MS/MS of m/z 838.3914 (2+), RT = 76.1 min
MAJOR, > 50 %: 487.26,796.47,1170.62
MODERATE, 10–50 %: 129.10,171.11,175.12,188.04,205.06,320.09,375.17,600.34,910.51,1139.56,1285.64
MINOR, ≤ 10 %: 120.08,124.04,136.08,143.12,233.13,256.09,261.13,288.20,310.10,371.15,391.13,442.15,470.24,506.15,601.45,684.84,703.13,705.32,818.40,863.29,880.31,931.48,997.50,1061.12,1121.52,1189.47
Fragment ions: {"imm. Y": 136.08, "y1": 175.12, "b2": 205.06, "b3-64": 256.09, "b3": 320.09, "internal PYN": 375.17, "b4": 391.13, "b5-64": 442.15, "y4-17": 470.24, "y4": 487.26, "b5": 506.15, "y5": 600.34, "y7": 796.47, "b8-17": 863.29, "b8": 880.31, "y8": 910.51, "y10": 1170.62, "y11": 1285.64}
Candidates, best first:
- GM[Oxidation]DADPYNPVLPTNR, 0.99
Theoretical neutral mass: 1674.7672 Da
Precursor mass error: +0.6 ppm
Protein: RNA polymerase II-associated protein 3 (Rpap3, Q9D706)
Location: 160-174
Precursor neutral mass: 1674.768 Da

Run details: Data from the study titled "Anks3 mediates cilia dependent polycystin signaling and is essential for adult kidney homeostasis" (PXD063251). Organism(s): Mus musculus. Sample conditions: strain: Pkd1 flox/flox; Pax8rtTA; TetOCre; material: primary kidney cell culture; extract: anti-Anks3 immunoprecipitate, 75 kDa gel band. The proteins had been digested by trypsin. Tandem mass spectra were obtained on Q Exactive Plus.